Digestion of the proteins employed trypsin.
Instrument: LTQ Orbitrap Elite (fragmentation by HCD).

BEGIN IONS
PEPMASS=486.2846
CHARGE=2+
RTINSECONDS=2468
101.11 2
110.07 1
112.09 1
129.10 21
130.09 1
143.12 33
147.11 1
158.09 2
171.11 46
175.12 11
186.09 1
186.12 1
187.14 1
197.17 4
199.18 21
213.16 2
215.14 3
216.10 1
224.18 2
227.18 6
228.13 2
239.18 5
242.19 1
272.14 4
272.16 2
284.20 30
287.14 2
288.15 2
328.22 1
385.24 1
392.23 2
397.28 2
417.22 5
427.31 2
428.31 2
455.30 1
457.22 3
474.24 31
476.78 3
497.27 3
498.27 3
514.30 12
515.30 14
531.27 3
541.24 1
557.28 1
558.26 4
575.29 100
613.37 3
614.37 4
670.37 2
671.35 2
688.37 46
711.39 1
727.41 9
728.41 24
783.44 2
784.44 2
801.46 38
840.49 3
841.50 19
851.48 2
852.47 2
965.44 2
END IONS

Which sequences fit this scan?
- AVLITGGANR - 0.99

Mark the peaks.
175.12: y1 +R | 417.22: y4 +GAN | 474.24: y5 +G | 575.29: y6 +T | 288.15: y6(2+) | 688.37: y7 +I | 801.46: y8 +L | 171.11: b2 +AV | 284.20: b3 +L | 397.28: b4 +I | 158.09: y1-NH3 | 272.14: y2-NH3 | 457.22: y5-NH3 | 557.28: y6-H2O | 558.26: y6-NH3 | 670.37: y7-H2O | 671.35: y7-NH3 | 783.44: y8-H2O | 784.44: y8-NH3 | 392.23: y8-H2O(2+) | 143.12: a2 | 186.09: int(AN) | 187.14: int(IT-CO) | 199.18: int(LI-CO) | 213.16: int(VL) | 215.14: int(IT) | 216.10: int(TGG) | 227.18: int(LI) | 272.16: int(ITG) | 287.14: int(TGGA) | 328.22: int(LIT) | 385.24: int(LITG) | 112.09: Imm-R-NH3

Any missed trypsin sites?
None present.

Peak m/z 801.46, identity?
The m/z 801.46 peak is y8, meaning the last 8 residues (LITGGANR), charge 1+.

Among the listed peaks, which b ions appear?
b2, b3 and b4.